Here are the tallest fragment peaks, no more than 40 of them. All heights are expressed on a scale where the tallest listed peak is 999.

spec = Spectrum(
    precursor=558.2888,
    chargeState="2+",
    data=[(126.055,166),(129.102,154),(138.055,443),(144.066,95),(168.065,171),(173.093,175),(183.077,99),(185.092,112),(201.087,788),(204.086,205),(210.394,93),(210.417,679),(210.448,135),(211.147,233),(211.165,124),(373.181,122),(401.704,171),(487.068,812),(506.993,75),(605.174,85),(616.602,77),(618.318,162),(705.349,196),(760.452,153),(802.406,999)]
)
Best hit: EALPSSVEQR
Reliability: highly likely, 90%
Modifications: none
Elemental formula: C46H78N14O18
Calculated monoisotopic mass: 1114.5619 Da
Backbone bonds with an ion: 4 of 9
Organism: Bacillus subtilis
Precursor neutral mass: 1114.563 Da
Explained peaks: 618.318: y5 | 705.349: y6 | 802.406: y7 | 401.704: y7++ | 201.087: b2 | 183.077: b2-H2O | 173.093: a2

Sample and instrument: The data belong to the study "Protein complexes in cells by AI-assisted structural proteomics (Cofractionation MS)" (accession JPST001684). Source organism: Bacillus subtilis subsp. subtilis str. 168. Cleaved with trypsin. MS used: Q Exactive.